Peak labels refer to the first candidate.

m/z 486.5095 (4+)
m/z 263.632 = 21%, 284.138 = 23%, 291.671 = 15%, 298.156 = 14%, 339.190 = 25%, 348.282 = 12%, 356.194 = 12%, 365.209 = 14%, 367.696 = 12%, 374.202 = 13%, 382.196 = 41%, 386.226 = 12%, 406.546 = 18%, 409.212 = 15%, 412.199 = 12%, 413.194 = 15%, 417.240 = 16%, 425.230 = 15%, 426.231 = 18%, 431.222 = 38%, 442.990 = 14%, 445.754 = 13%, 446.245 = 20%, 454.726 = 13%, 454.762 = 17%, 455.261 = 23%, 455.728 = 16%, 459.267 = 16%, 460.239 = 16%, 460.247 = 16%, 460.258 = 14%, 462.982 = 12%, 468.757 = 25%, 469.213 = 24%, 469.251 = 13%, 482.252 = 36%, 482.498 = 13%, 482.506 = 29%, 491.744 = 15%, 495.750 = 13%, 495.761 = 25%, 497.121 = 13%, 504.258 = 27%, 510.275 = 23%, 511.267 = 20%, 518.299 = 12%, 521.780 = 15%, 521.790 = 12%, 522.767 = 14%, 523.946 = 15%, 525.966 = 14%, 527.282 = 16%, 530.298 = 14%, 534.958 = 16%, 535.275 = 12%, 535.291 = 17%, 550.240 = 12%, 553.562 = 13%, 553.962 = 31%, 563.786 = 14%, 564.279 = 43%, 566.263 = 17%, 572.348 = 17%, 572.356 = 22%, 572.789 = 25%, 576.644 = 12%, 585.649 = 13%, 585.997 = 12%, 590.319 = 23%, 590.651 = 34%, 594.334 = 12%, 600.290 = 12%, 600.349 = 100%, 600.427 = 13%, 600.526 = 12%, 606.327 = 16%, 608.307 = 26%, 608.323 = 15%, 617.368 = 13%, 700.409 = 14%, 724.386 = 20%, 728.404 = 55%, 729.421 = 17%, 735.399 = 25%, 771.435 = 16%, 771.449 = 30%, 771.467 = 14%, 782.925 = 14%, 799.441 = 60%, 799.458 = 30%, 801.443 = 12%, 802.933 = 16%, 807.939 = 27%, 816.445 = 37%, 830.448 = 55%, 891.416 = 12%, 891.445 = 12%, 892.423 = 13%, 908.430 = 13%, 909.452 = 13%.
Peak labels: 284.138 [y2]; 291.671 [b6-H2O++]; 356.194 [b7-NH3++]; 382.196 [y10+++]; 412.199 [y4]; 454.726 [y8++]; 460.239 [b9-NH3++]; 468.757 [b9++]; 469.213 [y5]; 469.251 [b5-H2O]; 482.252 [precursor-NH3++++]; 482.506 [precursor-NH3++++ 13C]; 495.750 [y9-NH3++]; 504.258 [y9++]; 534.958 [b15+++]; 535.291 [b15+++ 13C]; 553.962 [b16+++]; 564.279 [y10-NH3++]; 566.263 [y6]; 572.348 [a6]; 572.789 [y10++]; 600.349 [b6]; 608.307 [y11++]; 700.409 [a7]; 728.404 [b7]; 771.449 [a8]; 799.441 [b8]; 830.448 [b16++]; 891.416 [y8-NH3]; 892.423 [y8-NH3 13C]
Likeliest peptide: ATRTGLQAHVWRPGAGHQ 0.99
Theoretical neutral mass: 1942.0034 Da
Protein: Synaptopodin 2-like protein (Synpo2l, Q8BWB1)
Residues whose order the peaks leave open: A1-L6, W11-R12, H17-Q18

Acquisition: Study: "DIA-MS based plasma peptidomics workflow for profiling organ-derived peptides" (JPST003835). The analysed material came from Mus musculus. Sample conditions: material: muscle; extract: endogenous peptide extract. The peptides were measured without protease digestion. The mass spectrometer was timsTOF HT.